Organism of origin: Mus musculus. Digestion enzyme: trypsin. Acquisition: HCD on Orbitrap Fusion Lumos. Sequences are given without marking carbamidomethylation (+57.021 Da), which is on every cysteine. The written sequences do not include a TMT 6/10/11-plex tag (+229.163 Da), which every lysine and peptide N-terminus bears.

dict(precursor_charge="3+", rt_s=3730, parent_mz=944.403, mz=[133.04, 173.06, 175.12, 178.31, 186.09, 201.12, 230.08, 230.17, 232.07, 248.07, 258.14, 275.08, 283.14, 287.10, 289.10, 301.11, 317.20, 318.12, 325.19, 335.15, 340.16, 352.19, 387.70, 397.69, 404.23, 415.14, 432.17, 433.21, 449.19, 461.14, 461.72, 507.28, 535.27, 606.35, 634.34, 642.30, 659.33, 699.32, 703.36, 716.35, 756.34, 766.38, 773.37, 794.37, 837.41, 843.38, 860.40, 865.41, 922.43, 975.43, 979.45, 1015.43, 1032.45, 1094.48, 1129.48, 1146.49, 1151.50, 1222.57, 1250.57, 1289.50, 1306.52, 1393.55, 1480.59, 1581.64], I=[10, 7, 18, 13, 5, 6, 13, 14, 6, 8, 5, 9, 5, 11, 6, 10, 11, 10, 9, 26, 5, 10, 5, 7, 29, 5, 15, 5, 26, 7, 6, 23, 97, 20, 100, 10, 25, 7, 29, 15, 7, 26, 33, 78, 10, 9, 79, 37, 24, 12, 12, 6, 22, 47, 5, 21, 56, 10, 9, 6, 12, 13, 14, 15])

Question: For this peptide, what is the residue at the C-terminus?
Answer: Residue: arginine (R).

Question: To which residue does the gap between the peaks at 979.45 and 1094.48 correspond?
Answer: A residue mass of 115.03, that of aspartate (D), matches the observed gap of 115.03.

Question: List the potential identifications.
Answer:
1. SSMVCAGGDGVTSSCNGDSGGPLNCR - 0.99

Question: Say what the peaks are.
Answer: 634.34 b4, 535.27 b3, 860.40 y8, 794.37 b5, 1151.50 b10, 1094.48 b9, 865.41 b6, 773.37 y7, 404.23 b2, 766.38 a5, 449.19 y3, 335.15 y2, 659.33 y5, 922.43 b7, 507.28 a3, 1032.45 y10, 1146.49 y11, 606.35 a4, 175.12 y1, 716.35 y6, 432.17 y3-NH3, 1581.64 y15, 230.17 tag ion, 1480.59 y14, 1393.55 y13, 230.08 int(GGD), 1306.52 y12, 979.45 b8, 975.43 y9, 317.20 b1, 287.10 int(NGD), 837.41 a6, 318.12 y2-NH3, 133.04 imm. C(cam), 301.11 int(AGGD), 642.30 y5-NH3, 1222.57 a11, 1250.57 b11, 275.08 int(CN), 325.19 int(PLN), 843.38 y8-NH3, 248.07 int(SC), 699.32 y6-NH3, 756.34 y7-NH3, 173.06 int(GD), 201.12 int(VT), 1289.50 y12-NH3, 1015.43 y10-NH3, 232.07 int(CA), 289.10 int(CAG), 186.09 int(AGG), 1129.48 y11-NH3, 258.14 int(GVT)